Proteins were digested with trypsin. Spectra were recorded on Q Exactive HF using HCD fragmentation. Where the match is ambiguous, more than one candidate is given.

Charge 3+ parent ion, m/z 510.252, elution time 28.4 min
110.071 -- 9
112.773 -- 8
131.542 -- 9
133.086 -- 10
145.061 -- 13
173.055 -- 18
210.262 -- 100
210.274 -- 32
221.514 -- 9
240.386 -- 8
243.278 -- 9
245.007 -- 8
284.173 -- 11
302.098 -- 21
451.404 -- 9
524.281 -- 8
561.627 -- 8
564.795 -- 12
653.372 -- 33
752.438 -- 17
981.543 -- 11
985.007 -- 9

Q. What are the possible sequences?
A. DGEVM(+15.99)TQVGQLAHK
ID confidence: confident
Other candidates: none found

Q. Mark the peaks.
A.
| m/z | ion |
|---|---|
| 653.372 | y6 |
| 302.098 | b3 |
| 173.055 | b2 |
| 752.438 | y7 |
| 145.061 | a2 |
| 564.795 | y10 2+ |
| 284.173 | y2 |
| 981.543 | y9 |
| 110.071 | imm H |

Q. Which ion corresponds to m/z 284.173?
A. The peak at m/z 284.173 is assigned to y2, which represents the last 2 residues (HK), charge 1+.

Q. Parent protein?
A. Sll1640 protein (sll1640, P73046), residues 83 to 96.

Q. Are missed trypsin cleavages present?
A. It has none.

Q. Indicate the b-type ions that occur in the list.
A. b2 and b3.